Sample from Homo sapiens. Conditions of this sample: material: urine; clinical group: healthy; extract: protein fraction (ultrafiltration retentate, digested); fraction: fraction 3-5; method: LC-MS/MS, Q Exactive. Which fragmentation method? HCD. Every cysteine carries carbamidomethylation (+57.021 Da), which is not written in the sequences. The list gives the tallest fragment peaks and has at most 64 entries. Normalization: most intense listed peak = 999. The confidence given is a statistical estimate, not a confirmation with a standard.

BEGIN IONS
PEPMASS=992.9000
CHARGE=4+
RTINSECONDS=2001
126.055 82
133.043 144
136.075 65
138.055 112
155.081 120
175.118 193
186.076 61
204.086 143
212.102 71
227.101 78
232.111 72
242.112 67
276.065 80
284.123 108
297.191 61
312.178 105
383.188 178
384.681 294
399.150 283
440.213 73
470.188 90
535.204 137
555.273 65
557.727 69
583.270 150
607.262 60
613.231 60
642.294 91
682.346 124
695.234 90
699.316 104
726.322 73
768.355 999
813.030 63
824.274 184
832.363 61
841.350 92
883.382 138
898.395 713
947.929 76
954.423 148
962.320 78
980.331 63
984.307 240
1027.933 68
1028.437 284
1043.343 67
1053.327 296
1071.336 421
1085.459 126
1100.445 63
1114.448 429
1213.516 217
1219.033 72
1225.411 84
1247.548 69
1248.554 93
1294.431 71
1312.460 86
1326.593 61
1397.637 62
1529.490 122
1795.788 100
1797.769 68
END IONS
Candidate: [Acetyl]-DGWHCECSPGSCGPGLDCVPEGDALVCADPCQAHR
Est. probability: 0.90
Modified residues: acetylation on the N-terminus
Molecular formula: C159H238N50O58S6
Calculated monoisotopic mass: 3967.5535 Da
Precursor error: +4.4 ppm
Share of listed intensity explained: 59%
Protein: Uromodulin (UMOD, P07911)
Taxon: Homo sapiens
Peak annotations: Imm-C(cam) at 133.04; int PG at 155.08; y1 at 175.12; int GPG at 212.10; int PE at 227.10; int SPG at 242.11; int DC at 276.07; int PEG at 284.12; y2 at 312.18; y6 2+ at 384.68; int PEGD at 399.15; int PEGDA at 470.19; y9 2+ at 557.73; int PEGDAL at 583.27; y10 2+ at 607.26; int PGLDCV at 642.29; y12 2+ at 699.32; y6 at 768.36; y22 3+ at 813.03; y15-NH3 2+ at 841.35; y7 at 883.38; y16 2+ at 898.40; y17 2+ at 947.93; y8 at 954.42; y19 2+ at 1085.46; y9 at 1114.45; y10 at 1213.52; y22 2+ at 1219.03; y23 2+ at 1247.55; y11 at 1326.59; y12 at 1397.64; y16 at 1795.79